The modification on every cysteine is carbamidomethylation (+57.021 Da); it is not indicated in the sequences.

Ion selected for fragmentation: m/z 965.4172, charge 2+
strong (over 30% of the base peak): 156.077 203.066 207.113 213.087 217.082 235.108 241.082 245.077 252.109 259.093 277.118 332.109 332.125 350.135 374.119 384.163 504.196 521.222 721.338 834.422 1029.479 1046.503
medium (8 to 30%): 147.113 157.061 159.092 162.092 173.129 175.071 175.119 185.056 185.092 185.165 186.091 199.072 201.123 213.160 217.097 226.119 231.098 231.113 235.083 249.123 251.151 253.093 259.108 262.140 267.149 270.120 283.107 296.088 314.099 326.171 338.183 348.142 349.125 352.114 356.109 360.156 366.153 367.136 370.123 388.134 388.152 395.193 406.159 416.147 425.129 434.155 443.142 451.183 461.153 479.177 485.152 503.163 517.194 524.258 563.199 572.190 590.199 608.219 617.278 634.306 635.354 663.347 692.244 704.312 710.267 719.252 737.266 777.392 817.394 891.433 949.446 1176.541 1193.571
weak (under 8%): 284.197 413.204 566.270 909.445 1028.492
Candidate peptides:
1. FSDEEEFPDLSLHNNH - 99%
Mods: none | Formula: C84H116N22O31 | Calculated monoisotopic mass: 1928.8177 Da | Mass error: +1.1 ppm | Bond coverage: 14 of 15 | Specificity: one end was not made by the enzyme
Peak annotations:
521.222 → y4
259.093 → int. EE
1046.503 → y9
245.077 → int. DE
156.077 → y1
384.163 → y3
241.082 → int. EE-H2O
350.135 → b3
374.119 → int. DEE
213.087 → int. PD
203.066 → int. SD
332.125 → b3-H2O
252.109 → y2-H2O
207.113 → a2
721.338 → y6
1029.479 → y9-NH3
277.118 → int. EF
217.082 → int. DE-CO
332.109 → int. SDE
235.108 → b2
504.196 → y4-NH3
834.422 → y7
367.136 → y3-NH3
270.120 → y2
370.123 → int. EEE-H2O
366.153 → y3-H2O
663.347 → int. PDLSLH
479.177 → b4
634.306 → y5
314.099 → int. SDE-H2O
406.159 → int. EEF
185.056 → int. SD-H2O
1193.571 → y10
737.266 → b6
217.097 → b2-H2O
503.163 → int. DEEE
249.123 → int. EF-CO
461.153 → int. SDEE
356.109 → int. DEE-H2O
388.152 → int. EEF-H2O
608.219 → b5
326.171 → int. PDL
388.134 → int. EEE
360.156 → int. FPD
704.312 → y6-NH3
949.446 → y8
451.183 → a4
231.098 → int. EE-CO
817.394 → y7-NH3
259.108 → int. EF-H2O
201.123 → int. LS
719.252 → b6-H2O
253.093 → y2-NH3
175.071 → int. SD-CO
251.151 → int. LH
173.129 → int. LS-CO
338.183 → int. SLH
617.278 → y5-NH3
1176.541 → y10-NH3
185.092 → int. PD-CO
1028.492 → y9-H2O
413.204 → int. PDLS

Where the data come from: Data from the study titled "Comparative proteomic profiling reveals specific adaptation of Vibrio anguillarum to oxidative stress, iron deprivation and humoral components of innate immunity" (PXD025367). Conditions of this sample: organism: Vibrio anguillarum. Digest: trypsin. Mass spectrometer: Q Exactive. Fragmentation method: HCD.